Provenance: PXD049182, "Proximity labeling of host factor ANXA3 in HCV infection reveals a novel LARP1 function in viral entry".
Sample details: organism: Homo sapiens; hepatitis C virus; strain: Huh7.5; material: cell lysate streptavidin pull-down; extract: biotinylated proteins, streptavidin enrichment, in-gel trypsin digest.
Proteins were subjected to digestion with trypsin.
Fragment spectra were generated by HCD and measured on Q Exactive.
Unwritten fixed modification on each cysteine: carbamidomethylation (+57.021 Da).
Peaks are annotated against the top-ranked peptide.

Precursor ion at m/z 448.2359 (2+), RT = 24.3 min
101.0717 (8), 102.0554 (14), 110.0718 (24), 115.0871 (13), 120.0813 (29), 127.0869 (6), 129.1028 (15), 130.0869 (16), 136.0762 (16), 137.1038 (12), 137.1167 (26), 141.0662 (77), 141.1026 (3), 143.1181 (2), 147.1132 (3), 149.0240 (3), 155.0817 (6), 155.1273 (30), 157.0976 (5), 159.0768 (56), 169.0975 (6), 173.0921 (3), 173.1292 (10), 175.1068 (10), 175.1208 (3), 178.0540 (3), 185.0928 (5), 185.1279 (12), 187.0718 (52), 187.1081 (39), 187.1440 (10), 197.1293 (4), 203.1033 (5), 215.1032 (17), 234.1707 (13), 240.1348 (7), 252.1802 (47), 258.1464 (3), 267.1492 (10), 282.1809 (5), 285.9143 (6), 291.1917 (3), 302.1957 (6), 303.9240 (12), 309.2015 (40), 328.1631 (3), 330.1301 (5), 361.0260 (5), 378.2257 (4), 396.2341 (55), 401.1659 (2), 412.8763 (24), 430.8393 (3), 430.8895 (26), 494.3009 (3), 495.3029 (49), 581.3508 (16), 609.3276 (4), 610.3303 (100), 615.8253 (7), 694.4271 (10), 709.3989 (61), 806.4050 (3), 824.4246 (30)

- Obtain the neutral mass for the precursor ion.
  The expression (m/z − 1.00728) × 2 evaluates to 894.457 Da.

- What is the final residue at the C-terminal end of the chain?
  Residue: lysine (K).

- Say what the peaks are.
  int GP-CO = 127.09, y_1-H2O = 137.12, int GP = 155.08, y_1 = 155.13, a_2 = 159.08, int VS-H2O = 169.10, b_2 = 187.07, int VS = 187.11, int DV = 215.10, y_2-H2O = 234.17, y_2 = 252.18, a_3 = 258.15, y_3-H2O = 291.19, y_3 = 309.20, int DVD = 330.13, y_4-H2O = 378.23, y_4 = 396.23, b_4 = 401.17, y_5 = 495.30, y_6 = 610.33, y_7 = 709.40, y_8 = 824.42

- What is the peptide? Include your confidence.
  ADVDVSGPK[Label:13C(6)15N(2)]
How sure: 99%